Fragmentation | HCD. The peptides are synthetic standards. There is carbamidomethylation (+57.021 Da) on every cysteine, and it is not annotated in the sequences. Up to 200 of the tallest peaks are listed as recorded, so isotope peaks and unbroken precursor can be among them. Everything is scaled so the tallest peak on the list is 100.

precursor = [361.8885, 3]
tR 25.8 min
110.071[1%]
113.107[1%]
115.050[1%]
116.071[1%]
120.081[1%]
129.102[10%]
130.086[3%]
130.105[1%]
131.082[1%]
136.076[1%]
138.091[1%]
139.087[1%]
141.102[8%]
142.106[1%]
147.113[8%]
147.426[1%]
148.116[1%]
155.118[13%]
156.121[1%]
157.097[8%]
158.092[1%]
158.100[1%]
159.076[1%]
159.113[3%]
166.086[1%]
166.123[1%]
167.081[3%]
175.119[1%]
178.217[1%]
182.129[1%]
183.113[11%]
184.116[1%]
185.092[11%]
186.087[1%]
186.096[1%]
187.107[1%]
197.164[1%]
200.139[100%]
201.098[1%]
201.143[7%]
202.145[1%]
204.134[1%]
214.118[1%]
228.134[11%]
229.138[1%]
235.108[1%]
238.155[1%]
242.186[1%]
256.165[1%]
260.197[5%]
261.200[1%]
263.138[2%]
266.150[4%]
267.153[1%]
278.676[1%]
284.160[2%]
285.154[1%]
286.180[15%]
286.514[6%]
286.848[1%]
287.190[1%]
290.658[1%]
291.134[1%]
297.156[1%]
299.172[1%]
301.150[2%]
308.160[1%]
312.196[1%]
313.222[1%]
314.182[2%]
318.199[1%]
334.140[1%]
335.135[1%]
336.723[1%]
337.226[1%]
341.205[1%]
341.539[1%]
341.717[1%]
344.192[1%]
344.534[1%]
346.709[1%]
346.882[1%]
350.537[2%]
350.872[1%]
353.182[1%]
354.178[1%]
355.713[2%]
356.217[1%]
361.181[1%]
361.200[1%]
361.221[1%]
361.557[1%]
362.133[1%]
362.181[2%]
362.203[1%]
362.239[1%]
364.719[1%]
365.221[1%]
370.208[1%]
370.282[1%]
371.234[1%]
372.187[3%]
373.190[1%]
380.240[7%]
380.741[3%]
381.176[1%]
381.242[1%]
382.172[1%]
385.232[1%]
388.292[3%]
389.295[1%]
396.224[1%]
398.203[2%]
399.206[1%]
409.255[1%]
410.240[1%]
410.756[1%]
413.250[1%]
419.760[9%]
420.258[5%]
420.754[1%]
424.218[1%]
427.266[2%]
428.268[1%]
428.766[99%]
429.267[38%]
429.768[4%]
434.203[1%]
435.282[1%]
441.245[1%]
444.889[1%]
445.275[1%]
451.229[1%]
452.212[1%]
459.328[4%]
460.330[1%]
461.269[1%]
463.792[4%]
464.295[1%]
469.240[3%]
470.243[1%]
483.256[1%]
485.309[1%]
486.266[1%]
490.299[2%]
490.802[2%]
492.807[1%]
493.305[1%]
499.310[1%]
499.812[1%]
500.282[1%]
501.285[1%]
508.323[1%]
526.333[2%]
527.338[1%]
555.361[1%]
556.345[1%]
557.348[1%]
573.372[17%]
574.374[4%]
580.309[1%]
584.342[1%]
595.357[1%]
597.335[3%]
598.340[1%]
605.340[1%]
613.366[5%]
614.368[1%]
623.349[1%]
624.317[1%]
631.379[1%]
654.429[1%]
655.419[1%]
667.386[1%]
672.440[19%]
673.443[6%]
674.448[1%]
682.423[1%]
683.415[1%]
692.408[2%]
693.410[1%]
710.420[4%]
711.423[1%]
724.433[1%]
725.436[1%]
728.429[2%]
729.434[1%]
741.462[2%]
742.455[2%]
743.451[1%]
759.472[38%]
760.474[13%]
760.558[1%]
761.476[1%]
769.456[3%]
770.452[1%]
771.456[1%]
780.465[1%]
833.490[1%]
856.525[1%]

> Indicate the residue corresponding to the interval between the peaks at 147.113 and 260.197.
The interval measures 113.084 and matches leucine or isoleucine (L/I), residue mass 113.084.

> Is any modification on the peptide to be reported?
No modification to report.

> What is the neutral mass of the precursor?
Computed: 1082.644 Da. Method: (m/z − 1.00728) × 3.

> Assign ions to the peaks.
147.113: y1 | 260.197: y2 | 388.292: y3 | 459.328: y4 | 573.372: y5 | 287.190: y5^2 | 672.440: y6 | 336.723: y6^2 | 759.472: y7 | 380.240: y7^2 | 856.525: y8 | 428.766: y8^2 | 286.180: y8^3 | 485.309: y9^2 | 228.134: b2 | 129.102: y1-H2O | 130.086: y1-NH3 | 242.186: y2-H2O | 370.282: y3-H2O | 556.345: y5-NH3 | 278.676: y5-NH3^2 | 655.419: y6-NH3 | 741.462: y7-H2O | 371.234: y7-H2O^2 | 419.760: y8-H2O^2 | 308.160: b3-NH3 | 200.139: a2 | 157.097: int(PS-CO) | 158.092: int(NA-CO) | 159.113: int(SV-CO) | 167.081: int(PS-H2O) | 185.092: int(PS) | 186.087: int(NA) | 187.107: int(SV) | 214.118: int(VN) | 266.150: int(PSV-H2O) | 284.160: int(PSV) | 285.154: int(VNA) | 301.150: int(SVN) | 313.222: int(AKL) | 314.182: int(NAK) | 372.187: int(SVNA) | 398.203: int(PSVN) | 413.250: int(VNAK) | 427.266: int(NAKL) | 469.240: int(PSVNA) | 597.335: int(PSVNAK) | 130.105: y1-H2O+i | 148.116: y1+i | 158.100: int(PS-CO)+i | 186.096: int(PS)+i | 201.143: a2+i | 202.145: a2+2i | 229.138: b2+i | 261.200: y2+i | 267.153: int(PSV-H2O)+i | 286.514: y8^3+i | 286.848: y8^3+2i | 337.226: y6^2+i | 373.190: int(SVNA)+i | 380.741: y7^2+i | 381.242: y7^2+2i | 389.295: y3+i | 399.206: int(PSVN)+i | 428.268: int(NAKL)+i | 429.267: y8^2+i | 429.768: y8^2+2i | 460.330: y4+i | 470.243: int(PSVNA)+i | 557.348: y5-NH3+i | 574.374: y5+i | 598.340: int(PSVNAK)+i | 673.443: y6+i | 674.448: y6+2i | 760.474: y7+i | 761.476: y7+2i

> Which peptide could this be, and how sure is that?
NIPSVNAKLK
Confidence: near certain